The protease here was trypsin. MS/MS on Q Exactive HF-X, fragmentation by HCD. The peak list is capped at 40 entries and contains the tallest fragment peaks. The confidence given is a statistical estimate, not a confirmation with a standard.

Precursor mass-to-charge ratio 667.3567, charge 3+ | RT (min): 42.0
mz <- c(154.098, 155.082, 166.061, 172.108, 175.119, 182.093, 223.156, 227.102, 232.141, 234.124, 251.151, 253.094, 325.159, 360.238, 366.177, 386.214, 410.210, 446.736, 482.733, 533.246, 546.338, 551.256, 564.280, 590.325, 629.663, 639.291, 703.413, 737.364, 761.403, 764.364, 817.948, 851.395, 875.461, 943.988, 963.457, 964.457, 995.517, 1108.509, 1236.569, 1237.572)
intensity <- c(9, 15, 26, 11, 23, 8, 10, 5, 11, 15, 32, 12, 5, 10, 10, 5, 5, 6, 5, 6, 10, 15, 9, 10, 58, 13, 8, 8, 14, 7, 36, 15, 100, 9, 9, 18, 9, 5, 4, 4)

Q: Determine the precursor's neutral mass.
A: With 1.00728 as the proton mass, (m/z − 1.00728) × 3 = 1999.048 Da.

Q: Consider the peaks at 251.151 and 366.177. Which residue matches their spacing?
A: The match is aspartate (D): gap 115.026, residue mass 115.027.

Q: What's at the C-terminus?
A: R (arginine).

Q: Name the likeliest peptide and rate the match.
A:
  IHDLALRADYEIASKER (prob. 99%)

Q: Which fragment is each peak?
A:
y1	175.119
a2	223.156
b2	251.151
int HD	253.094
b3	366.177
y5	590.325
y16^3	629.663
y6	703.413
y13^2	761.403
y14^2	817.948
y15^2	875.461
y16^2	943.988
y8	995.517